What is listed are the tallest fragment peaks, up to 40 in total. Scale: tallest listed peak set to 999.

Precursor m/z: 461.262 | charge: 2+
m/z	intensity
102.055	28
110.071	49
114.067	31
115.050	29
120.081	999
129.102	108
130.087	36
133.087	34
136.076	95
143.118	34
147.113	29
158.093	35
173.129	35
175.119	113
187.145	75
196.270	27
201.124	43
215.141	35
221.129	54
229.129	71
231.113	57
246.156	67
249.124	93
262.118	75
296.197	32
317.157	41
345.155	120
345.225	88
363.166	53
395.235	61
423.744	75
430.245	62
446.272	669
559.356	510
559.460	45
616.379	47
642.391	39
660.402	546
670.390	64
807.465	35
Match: GGFTITVAR
ID confidence: very strong, 99%
Modifications: none
Theoretical neutral mass: 920.5080 Da
Matched intensity: 84%
Backbone bonds with an ion: 7 of 8
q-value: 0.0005
Protein: Fatty acid synthase subunit alpha (FAS2, P19097)
Residues: 239-247
Species: Saccharomyces cerevisiae
Neutral mass: 920.509 Da
Residues the ladder does not order: none
Annotated peaks: immonium F (120.081), y4 (446.272), y6 (660.402), y5 (559.356), b4-H2O (345.155), y1 (175.119), int. FT (249.124), y3 (345.225), b3 (262.118), y8-H2O++ (423.744), int. TI-CO (187.145), y2-NH3 (229.129), y2 (246.156), y7-H2O++ (395.235), int. FT-H2O (231.113), int. FT-CO (221.129), b4 (363.166), int. TV (201.124), y6-H2O (642.391), y7 (807.465), int. TV-CO (173.129), int. TI (215.141), y1-NH3 (158.093), b2 (115.050)

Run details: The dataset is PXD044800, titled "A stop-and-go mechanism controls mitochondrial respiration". Organism(s): Saccharomyces cerevisiae. Recorded for this sample: material: mitochondria. enzyme=trypsin. Instrument: Orbitrap Exploris 480.